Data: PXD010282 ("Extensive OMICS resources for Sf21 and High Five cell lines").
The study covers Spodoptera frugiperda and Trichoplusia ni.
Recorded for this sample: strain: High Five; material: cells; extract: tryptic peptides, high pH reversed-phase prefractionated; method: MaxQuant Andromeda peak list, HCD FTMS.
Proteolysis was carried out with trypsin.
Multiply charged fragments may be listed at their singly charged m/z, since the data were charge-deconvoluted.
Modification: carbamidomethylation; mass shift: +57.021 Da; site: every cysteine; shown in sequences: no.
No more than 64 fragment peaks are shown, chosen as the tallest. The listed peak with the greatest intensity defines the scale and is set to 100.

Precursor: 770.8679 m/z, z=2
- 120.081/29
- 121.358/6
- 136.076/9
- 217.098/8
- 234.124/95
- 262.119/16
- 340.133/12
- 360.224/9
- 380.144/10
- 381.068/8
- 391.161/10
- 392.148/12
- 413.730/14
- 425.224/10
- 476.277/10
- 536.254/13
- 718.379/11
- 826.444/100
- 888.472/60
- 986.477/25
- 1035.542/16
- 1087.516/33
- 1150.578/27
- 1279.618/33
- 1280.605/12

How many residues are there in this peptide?
13 residues in total.

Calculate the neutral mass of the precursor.
1539.721 Da; that is (m/z − 1.00728) times 2.

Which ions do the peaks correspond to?
120.081 immonium F
234.124 a2
262.119 b2
391.161 b3
392.148 internal FED
476.277 y4
718.379 y6
888.472 y8
1035.542 y9
1150.578 y10
1279.618 y11

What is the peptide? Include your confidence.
{"NFEDFGLNQDITK": "99%"}

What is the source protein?
Uncharacterized protein LOC113508980 isoform X1 (LOC113508980, A0A7E5X457, Trichoplusia ni), residues 8 to 20.